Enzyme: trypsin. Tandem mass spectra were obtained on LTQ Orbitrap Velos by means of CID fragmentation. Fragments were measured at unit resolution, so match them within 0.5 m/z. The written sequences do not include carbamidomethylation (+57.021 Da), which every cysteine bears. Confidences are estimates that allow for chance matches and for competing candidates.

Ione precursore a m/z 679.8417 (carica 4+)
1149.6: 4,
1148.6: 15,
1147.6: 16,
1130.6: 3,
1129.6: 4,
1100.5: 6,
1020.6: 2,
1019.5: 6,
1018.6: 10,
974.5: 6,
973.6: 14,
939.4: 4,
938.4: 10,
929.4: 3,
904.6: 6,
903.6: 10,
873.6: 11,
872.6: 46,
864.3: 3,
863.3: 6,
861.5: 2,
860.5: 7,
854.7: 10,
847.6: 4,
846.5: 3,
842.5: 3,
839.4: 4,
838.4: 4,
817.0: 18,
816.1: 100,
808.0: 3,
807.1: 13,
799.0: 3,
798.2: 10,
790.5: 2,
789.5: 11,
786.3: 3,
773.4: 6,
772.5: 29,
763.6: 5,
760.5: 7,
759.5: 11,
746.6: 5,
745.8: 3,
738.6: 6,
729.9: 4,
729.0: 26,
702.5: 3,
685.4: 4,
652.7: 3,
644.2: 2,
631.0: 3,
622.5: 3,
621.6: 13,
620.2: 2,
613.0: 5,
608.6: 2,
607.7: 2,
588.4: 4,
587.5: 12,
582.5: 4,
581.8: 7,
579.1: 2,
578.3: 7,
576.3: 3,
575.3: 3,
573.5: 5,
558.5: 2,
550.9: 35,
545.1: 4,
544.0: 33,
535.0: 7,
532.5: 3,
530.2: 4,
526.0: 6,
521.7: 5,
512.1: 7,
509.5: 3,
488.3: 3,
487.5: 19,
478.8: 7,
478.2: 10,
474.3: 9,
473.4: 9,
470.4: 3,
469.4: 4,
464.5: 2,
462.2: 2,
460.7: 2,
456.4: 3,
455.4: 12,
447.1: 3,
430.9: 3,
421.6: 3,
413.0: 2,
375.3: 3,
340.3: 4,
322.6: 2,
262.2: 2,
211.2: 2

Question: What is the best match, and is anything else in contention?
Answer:
1) GM(ox)TRPLSTLISSSQSCQYTLDAKR (99%)

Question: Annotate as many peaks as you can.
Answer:
| m/z | ion |
|---|---|
| 462.2 | b4 |
| 487.5 | b9++ |
| 544.0 | b10++ |
| 587.5 | b11++ |
| 729.0 | y12++ |
| 759.5 | b7 |
| 760.5 | b7 13C |
| 772.5 | y13++ |
| 807.1 | y14-H2O++ |
| 816.1 | y14++ |
| 860.5 | b8 |
| 861.5 | b8 13C |
| 872.6 | y15++ |
| 973.6 | b9 |
| 974.5 | b9 13C |

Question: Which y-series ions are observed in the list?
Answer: y12, y13, y14 and y15.

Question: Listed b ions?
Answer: b4, b7, b8, b9, b10 and b11.

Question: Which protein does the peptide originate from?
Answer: Apolipoprotein B-100 (APOB, P04114), residues 230 to 253.

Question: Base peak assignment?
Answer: m/z 816.1 is labelled y14++, which refers to the last 14 residues (SSSQSCQYTLDAKR), charge 2+.